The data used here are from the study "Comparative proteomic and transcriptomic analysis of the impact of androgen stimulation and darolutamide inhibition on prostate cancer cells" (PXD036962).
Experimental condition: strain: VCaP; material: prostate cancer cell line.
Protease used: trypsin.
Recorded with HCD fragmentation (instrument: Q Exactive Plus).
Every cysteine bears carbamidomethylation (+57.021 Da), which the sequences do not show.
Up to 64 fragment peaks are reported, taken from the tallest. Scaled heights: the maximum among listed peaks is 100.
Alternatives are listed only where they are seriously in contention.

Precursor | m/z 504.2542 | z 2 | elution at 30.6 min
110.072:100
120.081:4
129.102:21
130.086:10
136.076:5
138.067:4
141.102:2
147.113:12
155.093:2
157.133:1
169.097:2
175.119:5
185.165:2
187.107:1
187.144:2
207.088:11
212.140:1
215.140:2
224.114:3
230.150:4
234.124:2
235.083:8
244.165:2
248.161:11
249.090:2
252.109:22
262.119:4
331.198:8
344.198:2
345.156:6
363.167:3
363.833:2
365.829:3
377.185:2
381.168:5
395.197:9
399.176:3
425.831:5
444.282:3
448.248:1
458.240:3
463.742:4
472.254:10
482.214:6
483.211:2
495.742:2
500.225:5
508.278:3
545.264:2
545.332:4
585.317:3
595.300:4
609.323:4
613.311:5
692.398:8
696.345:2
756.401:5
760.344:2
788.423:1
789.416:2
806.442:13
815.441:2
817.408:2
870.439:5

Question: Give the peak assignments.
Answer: 147.113 is y1 +K, 248.161 is y2 +T, 395.197 is y3 +M[Oxidation], 508.278 is y4 +I, 609.323 is y5 +T, 756.401 is y6 +F, 870.439 is y7 +N, 252.109 is b2 +HN, 399.176 is b3 +F, 500.225 is b4 +T, 613.311 is b5 +I, 760.344 is b6 +M[Oxidation], 129.102 is y1-H2O, 130.086 is y1-NH3, 230.150 is y2-H2O, 331.198 is y3-CH4SO, 377.185 is y3-H2O, 444.282 is y4-CH4SO, 545.332 is y5-CH4SO, 692.398 is y6-CH4SO, 806.442 is y7-CH4SO, 235.083 is b2-NH3, 381.168 is b3-H2O, 482.214 is b4-H2O, 595.300 is b5-H2O, 696.345 is b6-CH4SO, 224.114 is a2, 585.317 is a5, 472.254 is prec-CH4SO 2+, 495.742 is prec-NH3 2+, 187.144 is int(TI-CO), 215.140 is int(TI), 234.124 is int(NF-CO), 249.090 is int(M[Oxidation]T), 262.119 is int(NF), 345.156 is int(NFT-H2O), 363.167 is int(NFT), 110.072 is immonium H, 120.081 is immonium F

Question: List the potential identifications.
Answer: HNFTIM[Oxidation]TK - confident, 99%

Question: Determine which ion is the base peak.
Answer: That peak, m/z 110.072, is immonium H: the immonium ion of histidine.

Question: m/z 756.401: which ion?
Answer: The peak at m/z 756.401 belongs to y6, i.e. the last 6 residues (FTIMTK), charge 1+.

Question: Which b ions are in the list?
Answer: b2, b3, b4, b5 and b6.